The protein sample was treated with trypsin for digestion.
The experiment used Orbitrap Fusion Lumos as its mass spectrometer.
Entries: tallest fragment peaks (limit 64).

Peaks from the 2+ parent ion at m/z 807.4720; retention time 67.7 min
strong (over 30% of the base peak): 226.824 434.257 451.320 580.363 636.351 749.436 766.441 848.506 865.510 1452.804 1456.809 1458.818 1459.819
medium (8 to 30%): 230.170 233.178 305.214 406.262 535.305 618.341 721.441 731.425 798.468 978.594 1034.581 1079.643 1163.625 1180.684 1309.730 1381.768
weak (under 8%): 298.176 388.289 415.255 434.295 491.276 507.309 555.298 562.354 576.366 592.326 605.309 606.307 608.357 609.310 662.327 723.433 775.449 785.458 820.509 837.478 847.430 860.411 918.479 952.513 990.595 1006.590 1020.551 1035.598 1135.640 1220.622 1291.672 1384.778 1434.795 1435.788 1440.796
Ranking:
1) (+304.21)-ETTIVWEK(+304.21) 99%
PTMs: a TMTpro tag on the N-terminus and a TMTpro tag on K8; Formula: C62[13C]14H122N12[15N]4O21; Bonds covered: 7 of 7; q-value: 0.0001; Observed mass: 1612.929 Da
Fragment assignments:
305.214,cleaved tag
406.262,a1
415.255,TTIV internal
434.257,b1
434.295,y1-NH3
451.320,y1
507.309,a2
535.305,b2
562.354,y2-H2O
580.363,y2
608.357,a3
618.341,b3-H2O
636.351,b3
721.441,a4
731.425,b4-H2O
749.436,b4
766.441,y3
798.468,p-H2O^2
820.509,a5
848.506,b5
865.510,y4
978.594,y5
1006.590,a6
1034.581,b6
1079.643,y6
1163.625,b7
1180.684,y7